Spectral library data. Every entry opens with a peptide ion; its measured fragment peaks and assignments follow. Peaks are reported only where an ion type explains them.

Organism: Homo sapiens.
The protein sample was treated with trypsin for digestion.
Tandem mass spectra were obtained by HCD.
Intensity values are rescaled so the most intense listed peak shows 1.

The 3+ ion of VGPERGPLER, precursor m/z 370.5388
112.087 (0.03) immonium R-NH3;
127.087 (0.04) GP-CO internal;
129.102 (0.10) a2;
155.081 (0.04) GP internal;
157.097 (0.06) b2;
158.092 (0.03) y1-NH3;
175.119 (0.20) y1;
183.149 (0.02) PL-CO internal;
211.144 (0.03) PL internal;
304.160 (0.02) y2;
318.509 (0.16) y8(3+);
364.213 (0.10) y6(2+);
417.243 (0.02) y3;
419.729 (0.02) y7-H2O(2+);
428.734 (0.15) y7(2+);
440.223 (0.03) GPER internal;
468.748 (0.05) y8-NH3(2+);
477.261 (0.36) y8(2+);
497.258 (0.12) y9-NH3(2+);
505.771 (1.00) y9(2+);
514.297 (0.04) y4;
553.311 (0.02) y5-H2O;
571.318 (0.12) y5;
710.395 (0.03) y6-NH3;
839.431 (0.03) y7-NH3
Estimated confidence: high

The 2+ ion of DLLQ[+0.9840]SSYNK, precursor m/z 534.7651
129.103 (0.10) y1-H2O;
130.086 (0.02) y1-NH3;
136.076 (0.12) immonium Y;
147.113 (0.05) y1;
201.124 (1.00) a2;
215.140 (0.09) LQ[+0.9840]-CO internal;
229.119 (0.57) b2;
243.132 (0.07) LQ[+0.9840] internal;
244.129 (0.03) y2-NH3;
261.155 (0.14) y2;
278.115 (0.02) YN internal;
342.203 (0.06) b3;
424.221 (0.07) y3;
452.180 (0.01) SSYN internal;
511.254 (0.07) y4;
598.284 (0.41) y5;
709.316 (0.15) y6-H2O;
727.326 (0.43) y6;
822.399 (0.02) y7-H2O;
840.410 (0.42) y7
Estimated confidence: high